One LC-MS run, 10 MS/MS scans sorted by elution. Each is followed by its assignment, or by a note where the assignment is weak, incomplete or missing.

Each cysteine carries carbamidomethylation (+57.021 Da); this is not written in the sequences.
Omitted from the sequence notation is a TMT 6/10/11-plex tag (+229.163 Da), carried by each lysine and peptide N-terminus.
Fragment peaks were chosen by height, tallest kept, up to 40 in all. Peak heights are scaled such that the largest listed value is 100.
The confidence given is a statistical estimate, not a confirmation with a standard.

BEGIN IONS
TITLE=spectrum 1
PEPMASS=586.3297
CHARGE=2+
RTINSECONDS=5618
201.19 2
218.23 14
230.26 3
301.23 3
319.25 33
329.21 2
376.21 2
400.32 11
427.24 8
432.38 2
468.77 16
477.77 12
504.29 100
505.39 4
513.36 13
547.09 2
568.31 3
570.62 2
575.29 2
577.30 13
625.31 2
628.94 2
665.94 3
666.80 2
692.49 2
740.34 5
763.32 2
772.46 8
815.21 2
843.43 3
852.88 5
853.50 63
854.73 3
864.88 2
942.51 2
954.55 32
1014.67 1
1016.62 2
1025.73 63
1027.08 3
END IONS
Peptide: GLPQDITAQ (prob. 99%)
Formula: C48[13C]4H87N12[15N]O17; From protein: Ribosome production factor 1 (PAPYR_6219, A0ABQ8UI52); Residues: 1016-1024; Cleavage: one end was not made by the enzyme
Identified fragments: 218.23 y2, 319.25 y3, 432.38 y4, 772.46 y7, 400.32 b2, 625.31 b4, 740.34 b5, 853.50 b6, 954.55 b7, 1025.73 b8, 301.23 y3-H2O, 577.30 parent-H2O 2+

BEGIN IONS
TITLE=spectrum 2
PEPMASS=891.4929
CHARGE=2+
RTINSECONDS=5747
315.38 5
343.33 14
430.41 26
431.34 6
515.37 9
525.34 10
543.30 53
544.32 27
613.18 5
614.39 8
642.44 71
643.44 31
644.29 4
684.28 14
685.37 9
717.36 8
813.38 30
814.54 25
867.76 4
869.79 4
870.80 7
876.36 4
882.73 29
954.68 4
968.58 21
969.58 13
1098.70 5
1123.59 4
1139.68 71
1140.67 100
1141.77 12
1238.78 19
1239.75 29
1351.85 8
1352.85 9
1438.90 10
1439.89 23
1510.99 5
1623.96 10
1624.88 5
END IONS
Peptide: LSLVPNDEAVQNPR as its M+1 isotope (prob. 85%); else LSLVPN[+0.9840]DEAVQNPR (prob. 5%); else LSLVPNDEAVQ[+0.9840]NPR (prob. 5%)
Formula: C74[13C]4H130N21[15N]O25; From protein: Endoplasmic reticulum junction formation protein lunapark (PAPYR_4922, A0ABQ8UP73); Residues: 134-147
Identified fragments, assuming the first: 613.18 y5, 684.28 y6, 813.38 y7, 1139.68 y10, 1238.78 y11, 1351.85 y12, 1438.90 y13, 343.33 b1, 430.41 b2, 543.30 b3, 642.44 b4, 968.58 b7, 525.34 b3-H2O, 315.38 a1, 515.37 a3, 614.39 a4, 1140.67 a9, 1239.75 a10, 431.34 b2 isotope, 643.44 b4 isotope, 969.58 b7 isotope, 1352.85 y12 isotope

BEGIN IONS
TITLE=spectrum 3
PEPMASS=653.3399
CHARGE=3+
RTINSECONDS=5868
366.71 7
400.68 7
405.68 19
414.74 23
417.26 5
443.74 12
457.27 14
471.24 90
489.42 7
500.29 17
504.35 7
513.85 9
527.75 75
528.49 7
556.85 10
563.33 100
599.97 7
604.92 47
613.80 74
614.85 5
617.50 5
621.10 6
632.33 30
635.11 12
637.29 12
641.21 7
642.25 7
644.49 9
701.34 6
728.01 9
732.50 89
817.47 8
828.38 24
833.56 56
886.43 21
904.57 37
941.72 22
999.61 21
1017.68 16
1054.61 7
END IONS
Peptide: HCDSVIIATPMDLTR (prob. 99%)
Formula: C80[13C]4H141N22[15N]O26S2; From protein: Cobalamin synthesis protein P47K (PAPYR_6463, A0ABQ8UME8); Residues: 953-967; Cleavage: one end was not made by the enzyme
Identified fragments: 504.35 y4, 732.50 y6, 833.56 y7, 417.26 y7 2+, 904.57 y8, 1017.68 y9, 828.38 b5, 414.74 b5 2+, 941.72 b6, 471.24 b6 2+, 1054.61 b7, 527.75 b7 2+, 563.33 b8 2+, 613.80 b9 2+, 728.01 b11 2+, 617.50 y5-H2O, 999.61 y9-H2O, 604.92 b9-H2O 2+, 701.34 a4

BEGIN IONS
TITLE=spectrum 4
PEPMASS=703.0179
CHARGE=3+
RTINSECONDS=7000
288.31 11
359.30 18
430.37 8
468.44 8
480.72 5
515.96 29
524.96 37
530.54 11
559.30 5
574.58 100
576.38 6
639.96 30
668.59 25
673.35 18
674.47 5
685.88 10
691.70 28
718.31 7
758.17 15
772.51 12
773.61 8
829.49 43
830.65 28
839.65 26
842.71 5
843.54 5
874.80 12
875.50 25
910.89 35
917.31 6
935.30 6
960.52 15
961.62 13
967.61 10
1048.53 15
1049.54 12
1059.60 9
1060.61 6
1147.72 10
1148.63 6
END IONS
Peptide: DVCDN[+0.9840]TIVMGVNEAALR (prob. 90%)
Formula: C84[13C]4H148N23[15N]O31S2; From protein: Glyceraldehyde-3-phosphate dehydrogenase (GAPDH3, A0SNX1); Residues: 140-156
Identified fragments: 288.31 y2, 359.30 y3, 430.37 y4, 559.30 y5, 673.35 y6, 772.51 y7, 829.49 y8, 960.52 y9, 480.72 y9 2+, 1059.60 y10, 530.54 y10 2+, 935.30 b6, 468.44 b6 2+, 1048.53 b7, 524.96 b7 2+, 1147.72 b8, 574.58 b8 2+, 639.96 b9 2+, 668.59 b10 2+, 839.65 b13 2+, 874.80 b14 2+, 910.89 b15 2+, 685.88 y13-H2O 2+, 576.38 a3, 674.47 y6 isotope, 830.65 y8 isotope, 1049.54 b7 isotope, 1060.61 y10 isotope, 1148.63 b8 isotope

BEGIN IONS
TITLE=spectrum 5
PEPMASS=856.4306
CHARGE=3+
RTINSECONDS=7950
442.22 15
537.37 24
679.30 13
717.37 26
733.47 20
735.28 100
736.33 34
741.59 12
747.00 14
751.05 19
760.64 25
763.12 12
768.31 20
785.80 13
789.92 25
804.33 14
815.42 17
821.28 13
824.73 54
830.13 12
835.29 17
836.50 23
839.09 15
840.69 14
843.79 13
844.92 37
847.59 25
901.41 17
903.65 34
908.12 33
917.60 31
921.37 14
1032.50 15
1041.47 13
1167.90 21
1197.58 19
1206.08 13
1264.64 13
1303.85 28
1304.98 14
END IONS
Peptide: LVAGFSVEGDVNTQGEPFQGMR (prob. 90%)
Formula: C109[13C]4H176N29[15N]O36S; From protein: Nodal modulator 3 (PAPYR_3891, A0ABQ8UQM5); Residues: 211-232; Cleavage: one end was not made by the enzyme
Identified fragments: 735.28 y6, 921.37 y8, 1264.64 y11, 768.31 y14 2+, 442.22 b2, 717.37 b5, 804.33 b6, 903.65 b7, 1032.50 b8, 1197.58 b21 2+, 751.05 b13-H2O 2+, 908.12 b16-H2O 2+, 736.33 y6 isotope

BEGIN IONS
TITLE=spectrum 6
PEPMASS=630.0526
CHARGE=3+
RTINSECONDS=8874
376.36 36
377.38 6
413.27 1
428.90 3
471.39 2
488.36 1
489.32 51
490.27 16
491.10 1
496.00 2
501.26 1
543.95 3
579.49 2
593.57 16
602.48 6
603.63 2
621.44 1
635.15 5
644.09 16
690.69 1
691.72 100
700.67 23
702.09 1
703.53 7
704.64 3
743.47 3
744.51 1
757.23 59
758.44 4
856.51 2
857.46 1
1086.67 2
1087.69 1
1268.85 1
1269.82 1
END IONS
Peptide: GTIEILN[+0.9840]DVTLIK (prob. 95%)
Formula: C80[13C]8H152N16[15N]2O26; From protein: 60S acidic ribosomal protein P0 (PAPYR_723, A0ABQ8UW67); Residues: 153-165
Identified fragments: 376.36 y1, 489.32 y2, 602.48 y3, 703.53 y4, 743.47 b5, 856.51 b6, 428.90 b6 2+, 1086.67 b8, 543.95 b8 2+, 593.57 b9 2+, 644.09 b10 2+, 700.67 b11 2+, 757.23 b12 2+, 635.15 b10-H2O 2+, 691.72 b11-H2O 2+, 377.38 y1 isotope, 490.27 y2 isotope, 603.63 y3 isotope, 704.64 y4 isotope, 744.51 b5 isotope, 857.46 b6 isotope, 1087.69 b8 isotope

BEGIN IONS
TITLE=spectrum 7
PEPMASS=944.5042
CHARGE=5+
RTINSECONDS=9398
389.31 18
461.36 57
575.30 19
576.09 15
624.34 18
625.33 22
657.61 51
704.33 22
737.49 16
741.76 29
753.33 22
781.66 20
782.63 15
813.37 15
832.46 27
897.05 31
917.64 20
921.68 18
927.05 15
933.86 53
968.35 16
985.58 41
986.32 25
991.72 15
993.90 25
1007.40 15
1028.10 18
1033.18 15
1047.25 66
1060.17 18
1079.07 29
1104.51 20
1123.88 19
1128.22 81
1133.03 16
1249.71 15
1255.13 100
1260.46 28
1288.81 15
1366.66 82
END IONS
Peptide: APILITTPM[+15.9949]VQSMKPGSVIVDLASETGGNCQLTQQGETIR as its M+3 isotope (prob. 20%); else APILITTPMVQSM[+15.9949]KPGSVIVDLASETGGNCQLTQQGETIR as its M+3 isotope (prob. 20%); else APILITTPMVQSM[+15.9949]KPGSVIVDLASETGGNCQLTQQ[+0.9840]GETIR as its M+2 isotope (prob. 15%)
Identified fragments, assuming the first: 389.31 y3, 575.30 y5, 781.66 y14 2+, 1288.81 y24 2+, 624.34 b4, 737.49 b5, 993.90 b14 2+, 813.37 y7-H2O, 921.68 b7-H2O

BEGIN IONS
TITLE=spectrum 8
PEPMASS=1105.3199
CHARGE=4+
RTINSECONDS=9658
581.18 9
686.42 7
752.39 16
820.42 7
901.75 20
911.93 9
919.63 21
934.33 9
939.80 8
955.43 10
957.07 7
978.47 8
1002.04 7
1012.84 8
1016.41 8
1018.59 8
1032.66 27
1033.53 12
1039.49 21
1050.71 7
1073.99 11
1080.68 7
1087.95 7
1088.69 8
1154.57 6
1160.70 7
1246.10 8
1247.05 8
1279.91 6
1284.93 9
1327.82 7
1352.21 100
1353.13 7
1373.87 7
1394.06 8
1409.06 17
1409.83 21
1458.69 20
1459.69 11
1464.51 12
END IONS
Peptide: TDCTLVIGANDIVNPDALDNPASPIAN[+0.9840]M[+15.9949]PVIHAWEAK (prob. 65%); else TDCTLVIGANDIVNPDALDN[+0.9840]PASPIANM[+15.9949]PVIHAWEAK (prob. 5%)
Identified fragments, assuming the first: 1279.91 y9, 911.93 y14 2+, 1039.49 y17 2+, 1154.57 y19 2+, 1352.21 y23 2+, 1409.06 y24 2+, 1458.69 y25 2+, 820.42 b5, 919.63 b6, 1032.66 b7, 1160.70 b9, 1033.53 b7 isotope

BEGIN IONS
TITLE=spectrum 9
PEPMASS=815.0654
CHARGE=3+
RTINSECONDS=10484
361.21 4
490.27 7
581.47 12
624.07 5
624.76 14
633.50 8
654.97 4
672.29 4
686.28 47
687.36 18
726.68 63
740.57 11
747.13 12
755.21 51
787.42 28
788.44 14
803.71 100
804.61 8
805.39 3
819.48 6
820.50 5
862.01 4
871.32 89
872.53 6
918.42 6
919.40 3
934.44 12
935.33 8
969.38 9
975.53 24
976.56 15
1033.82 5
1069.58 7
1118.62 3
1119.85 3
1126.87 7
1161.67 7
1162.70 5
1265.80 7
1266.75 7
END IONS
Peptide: DVDLFDPSFWGM[+15.9949]TPVEADR as its M+1 isotope (prob. 60%); else DVDLFDPSFW[+15.9949]GMTPVEADR as its M+1 isotope (prob. 25%)
From protein: 6-deoxyerythronolide-B synthase EryA1 (PAPYR_2110, A0ABQ8UUU9); Residues: 2494-2512
Identified fragments, assuming the first: 361.21 y3, 490.27 y4, 686.28 y6, 787.42 y7, 672.29 b4, 819.48 b5, 1118.62 b8, 633.50 b9 2+, 726.68 b10 2+, 918.42 b14-H2O 2+, 624.76 b9-H2O 2+ or b9-NH3 2+, 755.21 y13 2+ or b11 2+, 934.44 y8 or b6, 687.36 y6 isotope, 788.44 y7 isotope

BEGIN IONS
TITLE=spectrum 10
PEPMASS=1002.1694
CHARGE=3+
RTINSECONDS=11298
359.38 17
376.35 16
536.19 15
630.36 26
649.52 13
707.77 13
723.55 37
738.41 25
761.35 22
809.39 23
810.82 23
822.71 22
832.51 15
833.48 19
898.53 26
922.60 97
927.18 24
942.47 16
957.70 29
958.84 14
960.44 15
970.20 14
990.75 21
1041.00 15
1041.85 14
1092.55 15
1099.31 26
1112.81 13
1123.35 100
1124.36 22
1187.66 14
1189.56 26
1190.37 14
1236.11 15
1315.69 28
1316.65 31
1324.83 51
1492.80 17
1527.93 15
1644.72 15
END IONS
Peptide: ISDPVVSYSESVTAESSEVCLCK (prob. 85%)
Formula: C122[13C]8H212N28[15N]2O46S2
Identified fragments: 376.35 y1, 536.19 y2, 649.52 y3, 809.39 y4, 1492.80 b12, 1123.35 y18-H2O 2+, 723.55 b5-H2O

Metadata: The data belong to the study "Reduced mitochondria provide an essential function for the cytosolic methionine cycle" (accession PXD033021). Sampled organism(s): Paratrimastix pyriformis. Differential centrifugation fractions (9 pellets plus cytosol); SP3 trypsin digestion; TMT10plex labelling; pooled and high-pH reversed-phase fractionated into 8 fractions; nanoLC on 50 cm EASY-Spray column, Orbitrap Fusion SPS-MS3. Sample details: material: cells; tmt channels: differential centrifugation subcellular fractions (LOPIT). Peptides were produced with trypsin as the protease. Setup: Orbitrap Fusion, CID. MS2 resolution: low (0.5 m/z tolerance).